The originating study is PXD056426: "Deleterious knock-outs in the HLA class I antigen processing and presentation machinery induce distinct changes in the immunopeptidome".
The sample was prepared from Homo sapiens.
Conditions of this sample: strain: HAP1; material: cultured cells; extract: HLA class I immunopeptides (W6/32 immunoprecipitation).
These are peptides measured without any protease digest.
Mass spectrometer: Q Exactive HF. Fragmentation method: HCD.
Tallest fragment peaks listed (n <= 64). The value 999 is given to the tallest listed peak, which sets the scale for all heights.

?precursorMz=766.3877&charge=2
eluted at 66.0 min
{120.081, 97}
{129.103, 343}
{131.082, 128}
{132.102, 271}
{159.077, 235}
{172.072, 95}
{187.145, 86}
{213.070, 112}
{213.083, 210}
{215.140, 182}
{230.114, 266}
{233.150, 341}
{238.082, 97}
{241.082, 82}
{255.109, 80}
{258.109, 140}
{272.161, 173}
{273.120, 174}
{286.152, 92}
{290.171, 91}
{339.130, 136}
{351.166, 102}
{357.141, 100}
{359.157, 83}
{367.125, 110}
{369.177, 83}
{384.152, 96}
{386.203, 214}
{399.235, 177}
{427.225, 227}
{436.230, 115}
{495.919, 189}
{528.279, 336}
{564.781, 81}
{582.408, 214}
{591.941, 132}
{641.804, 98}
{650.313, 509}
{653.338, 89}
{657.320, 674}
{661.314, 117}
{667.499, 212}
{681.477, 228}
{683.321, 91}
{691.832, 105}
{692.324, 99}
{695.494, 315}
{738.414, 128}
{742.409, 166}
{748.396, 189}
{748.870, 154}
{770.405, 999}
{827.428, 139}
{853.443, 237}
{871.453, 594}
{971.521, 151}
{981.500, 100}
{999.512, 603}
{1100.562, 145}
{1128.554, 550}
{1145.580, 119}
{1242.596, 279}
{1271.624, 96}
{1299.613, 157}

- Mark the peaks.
  132.102 y1 +L | 233.150 y2 +T | 290.171 y3 +G | 661.314 y6 +QEN | 286.152 b2 +RE | 399.235 b3 +I | 528.279 b4 +E | 657.320 b5 +E | 770.405 b6 +L | 871.453 b7 +T | 436.230 b7²⁺ | 999.512 b8 +Q | 1128.554 b9 +E | 564.781 b9²⁺ | 1242.596 b10 +N | 1299.613 b11 +G | 650.313 b11²⁺ | 215.140 y2-H2O | 272.161 y3-H2O | 386.203 y4-H2O | 853.443 b7-H2O | 427.225 b7-H2O²⁺ | 981.500 b8-H2O | 641.804 b11-NH3²⁺ | 691.832 b12-H2O²⁺ | 692.324 b12-NH3²⁺ | 742.409 a6 | 971.521 a8 | 1100.562 a9 | 1271.624 a11 | 131.082 internal-GT-CO | 159.077 internal-GT | 172.072 internal-NG | 230.114 internal-TQ | 255.109 internal-NGT-H2O | 258.109 internal-QE | 273.120 internal-NGT | 359.157 internal-TQE

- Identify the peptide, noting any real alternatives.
  REIEELTQENGTL (99%)

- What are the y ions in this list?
  y1, y2, y3 and y6.

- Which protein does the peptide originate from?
  Centromere protein F (CENPF, P49454), residues 967 to 979.

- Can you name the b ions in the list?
  b2, b3, b4, b5, b6, b7, b8, b9, b10 and b11.

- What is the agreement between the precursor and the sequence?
  m/z (calc) = 766.3836; error = +5.4 ppm.